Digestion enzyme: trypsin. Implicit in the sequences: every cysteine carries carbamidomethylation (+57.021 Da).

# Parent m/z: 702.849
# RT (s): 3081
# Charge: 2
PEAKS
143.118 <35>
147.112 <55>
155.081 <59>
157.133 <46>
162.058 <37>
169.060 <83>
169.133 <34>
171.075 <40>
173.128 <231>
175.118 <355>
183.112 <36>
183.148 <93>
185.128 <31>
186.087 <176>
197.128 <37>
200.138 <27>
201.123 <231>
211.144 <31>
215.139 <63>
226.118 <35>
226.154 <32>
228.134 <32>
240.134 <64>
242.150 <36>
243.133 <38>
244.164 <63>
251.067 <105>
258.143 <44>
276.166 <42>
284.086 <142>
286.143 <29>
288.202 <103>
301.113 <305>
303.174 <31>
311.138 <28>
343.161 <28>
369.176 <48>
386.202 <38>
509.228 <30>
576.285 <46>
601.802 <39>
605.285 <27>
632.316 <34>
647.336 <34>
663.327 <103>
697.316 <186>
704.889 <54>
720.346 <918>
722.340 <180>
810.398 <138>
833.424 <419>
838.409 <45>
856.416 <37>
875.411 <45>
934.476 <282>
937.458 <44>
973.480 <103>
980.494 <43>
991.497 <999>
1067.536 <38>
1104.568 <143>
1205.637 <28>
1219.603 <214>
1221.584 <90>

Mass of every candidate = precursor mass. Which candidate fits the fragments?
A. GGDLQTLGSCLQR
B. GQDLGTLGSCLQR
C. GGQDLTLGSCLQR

Answer: B

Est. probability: 99%
Annotated peaks: 991.497 is y9, 720.346 is y6, 833.424 is y7, 175.118 is y1, 301.113 is b3, 934.476 is y8, 1219.603 is y11, 186.087 is b2, 1104.568 is y10, 284.086 is b3-17, 663.327 is y5, 973.480 is y9-18, 169.060 is b2-17, 240.134 is int LGS-18, 215.139 is int TL, 576.285 is y4, 258.143 is int LGS, 601.802 is y11-17(2+), 197.128 is int TL-18, 242.150 is int LQ, 303.174 is y2